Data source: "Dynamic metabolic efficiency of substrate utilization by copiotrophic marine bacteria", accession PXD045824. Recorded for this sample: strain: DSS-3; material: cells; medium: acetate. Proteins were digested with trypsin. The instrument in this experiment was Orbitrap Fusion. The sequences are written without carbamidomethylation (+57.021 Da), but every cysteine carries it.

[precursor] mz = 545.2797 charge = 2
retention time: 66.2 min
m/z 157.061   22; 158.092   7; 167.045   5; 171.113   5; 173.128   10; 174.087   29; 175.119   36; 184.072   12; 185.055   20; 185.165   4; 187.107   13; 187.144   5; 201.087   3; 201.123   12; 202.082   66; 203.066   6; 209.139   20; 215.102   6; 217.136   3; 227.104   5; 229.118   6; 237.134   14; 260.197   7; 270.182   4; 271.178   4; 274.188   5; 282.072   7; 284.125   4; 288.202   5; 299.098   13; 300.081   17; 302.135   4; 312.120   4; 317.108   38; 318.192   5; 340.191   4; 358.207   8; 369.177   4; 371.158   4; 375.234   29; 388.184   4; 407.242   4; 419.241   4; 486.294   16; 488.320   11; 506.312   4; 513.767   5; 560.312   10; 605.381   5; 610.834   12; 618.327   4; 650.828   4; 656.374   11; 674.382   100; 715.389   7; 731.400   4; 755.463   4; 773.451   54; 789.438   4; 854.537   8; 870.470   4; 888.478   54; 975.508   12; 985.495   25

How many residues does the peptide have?
It contains 10 residues.

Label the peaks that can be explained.
* 175.119 = y1 +R
* 288.202 = y2 +I
* 375.234 = y3 +S
* 488.320 = y4 +I
* 674.382 = y6 +EG
* 773.451 = y7 +V
* 888.478 = y8 +D
* 975.508 = y9 +S
* 202.082 = b2 +NS
* 317.108 = b3 +D
* 158.092 = y1-NH3
* 271.178 = y2-NH3
* 358.207 = y3-NH3
* 656.374 = y6-H2O
* 870.470 = y8-H2O
* 184.072 = b2-H2O
* 185.055 = b2-NH3
* 299.098 = b3-H2O
* 300.081 = b3-NH3
* 174.087 = a2
* 171.113 = int GI
* 173.128 = int IS-CO
* 187.107 = int DV-CO
* 201.123 = int IS
* 203.066 = int SD
* 215.102 = int DV
* 229.118 = int VE
* 284.125 = int SDV-H2O
* 302.135 = int SDV

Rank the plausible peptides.
  NSDVEGISIR, probability 99%
Likely co-fragmented peptide: HVVAVVPEIK (2+), giving b2 237.134, y2 260.197, b4 407.242, y4 486.294, b5 506.312, y7 755.463, y8 854.537